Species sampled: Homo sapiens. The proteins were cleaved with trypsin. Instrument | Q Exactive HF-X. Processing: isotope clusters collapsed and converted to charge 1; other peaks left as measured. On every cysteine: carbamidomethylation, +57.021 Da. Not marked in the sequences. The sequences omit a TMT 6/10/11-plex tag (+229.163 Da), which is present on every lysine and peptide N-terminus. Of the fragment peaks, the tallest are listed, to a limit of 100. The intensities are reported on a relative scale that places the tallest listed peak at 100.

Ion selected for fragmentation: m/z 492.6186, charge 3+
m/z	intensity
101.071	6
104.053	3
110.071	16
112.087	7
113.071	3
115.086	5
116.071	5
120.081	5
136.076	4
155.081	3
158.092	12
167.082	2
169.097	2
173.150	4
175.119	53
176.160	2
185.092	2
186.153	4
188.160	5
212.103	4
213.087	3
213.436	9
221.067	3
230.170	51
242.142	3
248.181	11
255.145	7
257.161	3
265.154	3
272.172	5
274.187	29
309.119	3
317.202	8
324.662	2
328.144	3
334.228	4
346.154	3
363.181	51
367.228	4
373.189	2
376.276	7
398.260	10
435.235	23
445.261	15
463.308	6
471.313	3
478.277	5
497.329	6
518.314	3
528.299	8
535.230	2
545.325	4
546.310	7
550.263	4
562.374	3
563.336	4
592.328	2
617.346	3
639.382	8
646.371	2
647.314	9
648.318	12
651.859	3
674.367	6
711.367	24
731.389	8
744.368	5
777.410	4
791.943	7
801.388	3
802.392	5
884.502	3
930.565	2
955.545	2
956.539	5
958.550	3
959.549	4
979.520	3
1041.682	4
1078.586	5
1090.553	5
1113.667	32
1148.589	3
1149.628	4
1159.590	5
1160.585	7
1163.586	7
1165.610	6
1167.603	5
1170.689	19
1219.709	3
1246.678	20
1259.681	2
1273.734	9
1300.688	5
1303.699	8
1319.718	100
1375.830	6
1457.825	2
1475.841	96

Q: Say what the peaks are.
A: y1 +R 175.119 | y3 +GM 363.181 | y5 +GD 535.230 | y7 +SK 979.520 | y8 +V 1078.586 | y9 +A 1149.628 | b2 +PA 398.260 | b3 +V 497.329 | b5^2 +SK 471.313 | b7 +GD 1113.667 | b8 +G 1170.689 | y1-NH3 158.092 | y3-NH3 346.154 | prec 1475.841 | int(SKGD) 617.346 | Imm-M 104.053 | Imm-R-NH3 112.087 | cleaved tag 230.170

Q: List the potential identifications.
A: PAVSKGDGMR - 99%

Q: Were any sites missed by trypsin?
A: Yes, 1; the enzyme did not cut after K5.

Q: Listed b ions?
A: b2, b3, b5, b7 and b8.